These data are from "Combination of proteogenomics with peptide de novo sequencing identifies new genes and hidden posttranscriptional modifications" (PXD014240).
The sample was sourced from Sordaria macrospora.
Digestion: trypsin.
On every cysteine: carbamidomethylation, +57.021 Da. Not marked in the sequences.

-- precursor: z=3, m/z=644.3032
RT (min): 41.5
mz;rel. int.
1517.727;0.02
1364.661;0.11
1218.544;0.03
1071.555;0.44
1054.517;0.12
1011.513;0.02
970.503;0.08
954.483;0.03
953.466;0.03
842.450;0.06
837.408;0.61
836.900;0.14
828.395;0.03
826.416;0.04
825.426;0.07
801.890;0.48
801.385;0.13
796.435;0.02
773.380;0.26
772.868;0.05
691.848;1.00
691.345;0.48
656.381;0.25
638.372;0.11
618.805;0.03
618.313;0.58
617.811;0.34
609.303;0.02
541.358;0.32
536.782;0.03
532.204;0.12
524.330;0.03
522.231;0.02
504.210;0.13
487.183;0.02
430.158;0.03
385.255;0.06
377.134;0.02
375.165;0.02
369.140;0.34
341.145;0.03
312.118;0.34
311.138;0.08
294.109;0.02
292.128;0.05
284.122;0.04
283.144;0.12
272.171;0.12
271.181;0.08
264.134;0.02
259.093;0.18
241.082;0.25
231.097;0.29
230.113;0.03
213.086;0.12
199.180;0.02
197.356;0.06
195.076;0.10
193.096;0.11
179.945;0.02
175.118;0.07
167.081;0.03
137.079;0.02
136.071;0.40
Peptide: EEAGYFYTQGEN(+0.98)RLPR
Assignment confidence: high
Other contenders: n/a
Mods: deamidation on N12
Molecular formula: C85H123N23O29
Calculated monoisotopic mass: 1929.8857 Da
Error: +1.1 ppm
Matched intensity: 52%
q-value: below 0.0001
Protein match: Glycosyl transferase family 1 domain-containing protein (SMACR_05699, A0A8S8ZNX9)
Position in protein: 851-866
Order not shown by the fragments: G10-E11
Ions assigned:
| m/z | ion |
|---|---|
| 175.12 | y1 |
| 272.17 | y2 |
| 385.26 | y3 |
| 541.36 | y4 |
| 271.18 | y4²⁺ |
| 656.38 | y5 |
| 842.45 | y7 |
| 970.50 | y8 |
| 1071.56 | y9 |
| 617.81 | y10²⁺ |
| 691.35 | y11²⁺ |
| 772.87 | y12²⁺ |
| 801.39 | y13²⁺ |
| 836.90 | y14²⁺ |
| 259.09 | b2 |
| 524.33 | y4-NH3 |
| 825.43 | y7-NH3 |
| 953.47 | y8-NH3 |
| 1054.52 | y9-NH3 |
| 609.30 | y10-NH3²⁺ |
| 1364.66 | y11-NH3 |
| 828.40 | y14-NH3²⁺ |
| 241.08 | b2-H2O |
| 312.12 | b3-H2O |
| 369.14 | b4-H2O |
| 532.20 | b5-H2O |
| 231.10 | a2 |
| 230.11 | internal-TQ |
| 283.14 | internal-YF-CO |
| 292.13 | internal-AGY |
| 311.14 | internal-YF |
| 430.16 | internal-QGEN(+0.98) |